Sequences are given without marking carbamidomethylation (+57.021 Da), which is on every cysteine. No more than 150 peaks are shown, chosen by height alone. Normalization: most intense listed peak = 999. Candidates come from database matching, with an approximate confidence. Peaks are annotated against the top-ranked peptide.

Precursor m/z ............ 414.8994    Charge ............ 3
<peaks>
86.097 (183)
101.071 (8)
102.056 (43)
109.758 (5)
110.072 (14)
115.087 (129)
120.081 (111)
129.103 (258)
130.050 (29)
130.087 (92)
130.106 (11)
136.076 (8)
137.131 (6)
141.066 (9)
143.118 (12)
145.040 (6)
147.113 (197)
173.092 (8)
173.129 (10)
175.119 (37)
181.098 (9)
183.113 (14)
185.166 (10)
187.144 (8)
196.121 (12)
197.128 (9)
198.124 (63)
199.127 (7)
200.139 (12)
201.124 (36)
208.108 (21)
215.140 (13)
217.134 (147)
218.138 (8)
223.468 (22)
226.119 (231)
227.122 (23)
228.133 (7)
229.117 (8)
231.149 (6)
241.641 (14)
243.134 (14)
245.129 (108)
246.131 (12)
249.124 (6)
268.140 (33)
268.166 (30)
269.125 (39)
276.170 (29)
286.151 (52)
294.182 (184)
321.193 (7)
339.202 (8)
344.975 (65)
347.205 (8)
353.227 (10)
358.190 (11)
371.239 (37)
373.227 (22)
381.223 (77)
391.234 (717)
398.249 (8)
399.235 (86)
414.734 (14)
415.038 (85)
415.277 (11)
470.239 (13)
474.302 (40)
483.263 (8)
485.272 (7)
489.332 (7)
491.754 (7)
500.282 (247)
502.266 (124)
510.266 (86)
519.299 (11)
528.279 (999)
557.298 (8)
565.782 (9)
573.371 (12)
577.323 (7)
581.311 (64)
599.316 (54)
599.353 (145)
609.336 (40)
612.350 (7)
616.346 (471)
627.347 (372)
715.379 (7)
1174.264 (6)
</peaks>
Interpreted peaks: y1 (147.113) | y2 (294.182) | y3 (391.234) | y3²⁺ (196.121) | y5 (616.346) | b2 (286.151) | b3 (399.235) | b4 (528.279) | b5 (627.347) | y1-H2O (129.103) | y1-NH3 (130.087) | y2-H2O (276.170) | y3-H2O (373.227) | y4-NH3 (502.266) | y5-NH3 (599.316) | b2-H2O (268.140) | b2-NH3 (269.125) | b3-H2O (381.223) | b4-H2O (510.266) | b5-H2O (609.336) | a1 (102.056) | a3 (371.239) | a4 (500.282) | a5 (599.353) | internal-VP (197.128) | internal-PQ-CO (198.124) | internal-EV-CO (201.124) | internal-LE-CO (215.140) | internal-PF-CO (217.134) | internal-PQ (226.119) | internal-EV (229.117) | internal-LE (243.134) | internal-PF (245.129) | internal-PQPF (470.239) | L/I immonium (86.097) | Q immonium (101.071) | F immonium (120.081) | y1-H2O isotope (130.106) | internal-PQ-CO isotope (199.127) | internal-PF-CO isotope (218.138) | internal-PQ isotope (227.122) | internal-PF isotope (246.131)
Matches: {"ERLEVPQPFK": 0.99}
Molecular formula: C57H91N15O16
Theoretical neutral mass: 1241.6768 Da
Precursor error: -0.4 ppm
Share of listed intensity explained: 86%
Backbone bonds with an ion: 7 of 9
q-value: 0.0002
Neutral mass: 1241.676 Da
Order not shown by the fragments: E1-R2, P6-Q7

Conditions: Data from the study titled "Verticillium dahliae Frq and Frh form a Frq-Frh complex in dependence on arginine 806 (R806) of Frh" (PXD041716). The origin of the sample is Verticillium dahliae JR2. Sample conditions: strain: JR2; material: mycelium; medium: simulated xylem medium; time: 2 days; extract: GFP pull-down eluate. enzyme=trypsin. Which instrument? Q Exactive HF. Processing: isotope clusters collapsed and converted to charge 1; other peaks left as measured.